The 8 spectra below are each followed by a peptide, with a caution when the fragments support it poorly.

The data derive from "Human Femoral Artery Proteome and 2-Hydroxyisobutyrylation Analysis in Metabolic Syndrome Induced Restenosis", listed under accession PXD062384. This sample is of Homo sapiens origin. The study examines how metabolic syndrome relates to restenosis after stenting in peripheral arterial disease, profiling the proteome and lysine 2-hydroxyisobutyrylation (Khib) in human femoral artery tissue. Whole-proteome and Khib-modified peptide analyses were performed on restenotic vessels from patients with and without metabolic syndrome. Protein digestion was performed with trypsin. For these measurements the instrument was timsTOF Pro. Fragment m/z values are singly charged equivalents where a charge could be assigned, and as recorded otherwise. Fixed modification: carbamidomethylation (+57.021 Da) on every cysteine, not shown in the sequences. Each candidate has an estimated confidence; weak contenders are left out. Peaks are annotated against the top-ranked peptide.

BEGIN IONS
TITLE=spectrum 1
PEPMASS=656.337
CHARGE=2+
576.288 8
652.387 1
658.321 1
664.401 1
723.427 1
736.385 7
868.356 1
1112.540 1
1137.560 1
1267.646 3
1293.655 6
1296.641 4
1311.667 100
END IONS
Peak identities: 576.288 [y(4)], 736.385 [b(7)], 868.356 [y(7)-NH3], 1137.560 [b(10)], 1311.667 [precursor]
First choice: LSIIATDHTYR, carrying a sodium ion in place of a proton (+21.982 Da) at an undetermined site
Chance of being right: 40%
Neutral mass: 1310.659 Da

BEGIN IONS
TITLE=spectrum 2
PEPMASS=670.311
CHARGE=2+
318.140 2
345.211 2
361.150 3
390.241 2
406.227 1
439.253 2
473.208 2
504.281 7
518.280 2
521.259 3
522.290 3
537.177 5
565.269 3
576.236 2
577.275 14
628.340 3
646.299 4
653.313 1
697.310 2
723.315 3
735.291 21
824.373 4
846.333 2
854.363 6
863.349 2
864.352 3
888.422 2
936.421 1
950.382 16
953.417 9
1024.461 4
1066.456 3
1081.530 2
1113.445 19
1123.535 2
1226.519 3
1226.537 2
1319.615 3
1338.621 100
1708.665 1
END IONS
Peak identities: 390.241 [b(3)], 735.291 [y(6)], 863.349 [y(7)], 950.382 [y(8)], 1113.445 [y(9)], 1226.537 [y(10)]
First choice: ILYSQCGD[Dehydrated]VM[Oxidation]R
Chance of being right: 85%
Bond coverage: 5 of 10
Neutral mass: 1338.607 Da

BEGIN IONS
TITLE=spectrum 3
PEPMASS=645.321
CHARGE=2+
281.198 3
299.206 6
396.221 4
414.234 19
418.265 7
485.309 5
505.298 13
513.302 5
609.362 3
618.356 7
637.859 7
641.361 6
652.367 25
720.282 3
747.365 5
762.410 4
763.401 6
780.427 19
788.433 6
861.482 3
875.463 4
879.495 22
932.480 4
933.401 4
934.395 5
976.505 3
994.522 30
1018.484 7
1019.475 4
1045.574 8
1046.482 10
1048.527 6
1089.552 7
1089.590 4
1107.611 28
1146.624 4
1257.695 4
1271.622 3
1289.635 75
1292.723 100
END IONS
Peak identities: 720.282 [b(7)], 933.401 [b(9)], 1018.484 [a(10)], 1046.482 [b(10)], 1089.552 [y(10)], 1289.635 [precursor]
First choice: AEGPEVDVNLPK, carrying a sodium ion in place of a proton (+21.982 Da) at an undetermined site
Chance of being right: 40%
Neutral mass: 1288.627 Da

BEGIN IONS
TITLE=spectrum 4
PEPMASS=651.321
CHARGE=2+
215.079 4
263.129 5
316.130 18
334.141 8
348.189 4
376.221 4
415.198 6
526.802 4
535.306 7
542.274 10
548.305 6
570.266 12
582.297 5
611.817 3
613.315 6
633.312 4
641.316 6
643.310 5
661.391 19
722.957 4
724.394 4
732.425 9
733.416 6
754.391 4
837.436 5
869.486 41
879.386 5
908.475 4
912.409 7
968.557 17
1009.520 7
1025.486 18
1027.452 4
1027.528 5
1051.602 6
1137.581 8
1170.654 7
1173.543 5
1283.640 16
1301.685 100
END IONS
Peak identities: 348.189 [b(3)], 633.312 [y(6)], 912.409 [b(9)], 1025.486 [y(10)], 1027.452 [b(10)]
First choice: YLAEVAAGDDKK with a sodium ion in place of a proton (+21.982 Da); the site is not settled
Chance of being right: 40%
Neutral mass: 1300.627 Da

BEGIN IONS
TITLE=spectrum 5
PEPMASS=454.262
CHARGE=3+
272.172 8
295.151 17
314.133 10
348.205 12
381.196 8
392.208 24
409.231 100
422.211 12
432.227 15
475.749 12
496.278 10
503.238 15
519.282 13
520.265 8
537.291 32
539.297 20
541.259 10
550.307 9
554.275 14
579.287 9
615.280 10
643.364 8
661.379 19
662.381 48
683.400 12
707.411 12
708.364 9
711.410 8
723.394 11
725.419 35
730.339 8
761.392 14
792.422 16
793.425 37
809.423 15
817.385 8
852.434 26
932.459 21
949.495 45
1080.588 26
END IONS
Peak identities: 295.151 [y(2)-NH3], 392.208 [y(3)-NH3], 409.231 [y(3)], 519.282 [y(4)-H2O], 520.265 [y(4)-NH3], 537.291 [y(4)], 539.297 [y(9)²⁺], 707.411 [b(7)-H2O], 723.394 [y(6)], 725.419 [b(7)], 852.434 [y(7)], 932.459 [y(8)-NH3], 949.495 [y(8)]
First choice: LGIKPESVQPHR
Chance of being right: 99%
Bond coverage: 7 of 11
Organism: Homo sapiens
Neutral mass: 1359.764 Da

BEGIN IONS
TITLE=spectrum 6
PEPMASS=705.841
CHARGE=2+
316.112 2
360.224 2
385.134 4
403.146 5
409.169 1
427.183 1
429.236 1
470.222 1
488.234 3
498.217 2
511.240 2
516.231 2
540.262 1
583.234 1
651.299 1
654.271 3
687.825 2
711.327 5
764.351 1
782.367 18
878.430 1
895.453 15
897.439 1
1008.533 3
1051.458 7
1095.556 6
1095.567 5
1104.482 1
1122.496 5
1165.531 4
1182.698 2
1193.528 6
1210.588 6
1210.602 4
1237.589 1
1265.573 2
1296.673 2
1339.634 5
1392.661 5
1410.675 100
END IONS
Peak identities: 316.112 [b(3)], 360.224 [y(4)], 385.134 [b(4)-H2O], 403.146 [b(4)], 429.236 [internal-DSLL], 488.234 [a(5)], 498.217 [b(5)-H2O], 511.240 [y(5)], 516.231 [b(5)], 711.327 [y(7)], 764.351 [y(8)-H2O], 782.367 [y(8)], 878.430 [y(9)-NH3], 895.453 [y(9)], 1008.533 [y(10)], 1051.458 [b(10)], 1095.567 [y(11)], 1104.482 [b(11)-H2O], 1122.496 [b(11)], 1165.531 [a(12)], 1193.528 [b(12)], 1210.588 [y(12)], 1339.634 [y(13)], 1410.675 [precursor]
First choice: AEDSLLAAEEAAAK + a sodium ion in place of a proton (+21.982 Da) (site open)
Chance of being right: 90%
Organism: Homo sapiens
Neutral mass: 1409.667 Da

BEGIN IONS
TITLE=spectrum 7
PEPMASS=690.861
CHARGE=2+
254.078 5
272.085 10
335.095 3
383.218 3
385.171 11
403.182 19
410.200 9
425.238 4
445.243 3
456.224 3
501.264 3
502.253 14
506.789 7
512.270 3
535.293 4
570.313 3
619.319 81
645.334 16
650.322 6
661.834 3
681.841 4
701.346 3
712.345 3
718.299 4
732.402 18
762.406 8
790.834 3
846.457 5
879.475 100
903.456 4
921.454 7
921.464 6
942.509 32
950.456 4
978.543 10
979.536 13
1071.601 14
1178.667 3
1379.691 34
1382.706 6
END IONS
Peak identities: 272.085 [b(3)-H2O], 385.171 [b(4)-H2O], 403.182 [b(4)], 502.253 [b(5)], 619.319 [y(5)], 732.402 [y(6)], 762.406 [b(7)], 879.475 [y(7)], 978.543 [y(8)], 1178.667 [y(10)]
First choice: DSSLVFIPAEFR
Chance of being right: 90%
Bond coverage: 5 of 11
Organism: Homo sapiens
Neutral mass: 1379.707 Da
Cleavage: one end was not made by the enzyme

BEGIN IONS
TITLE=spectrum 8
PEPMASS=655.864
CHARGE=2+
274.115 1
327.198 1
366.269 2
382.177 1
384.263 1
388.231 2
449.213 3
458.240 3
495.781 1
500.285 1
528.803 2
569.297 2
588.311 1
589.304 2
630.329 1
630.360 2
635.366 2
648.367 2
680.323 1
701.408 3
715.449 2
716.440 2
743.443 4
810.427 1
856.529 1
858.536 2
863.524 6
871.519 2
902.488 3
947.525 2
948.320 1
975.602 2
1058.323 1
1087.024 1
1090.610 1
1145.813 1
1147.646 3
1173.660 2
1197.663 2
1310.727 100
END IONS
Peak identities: 388.231 [y(4)], 449.213 [b(4)], 715.449 [y(7)], 810.427 [b(7)], 975.602 [y(9)], 1090.610 [y(10)], 1147.646 [y(11)], 1310.727 [precursor]
First choice: [Delta:H(2)C(2)]-HGDIFTILVGGR
Chance of being right: 35%
Neutral mass: 1309.713 Da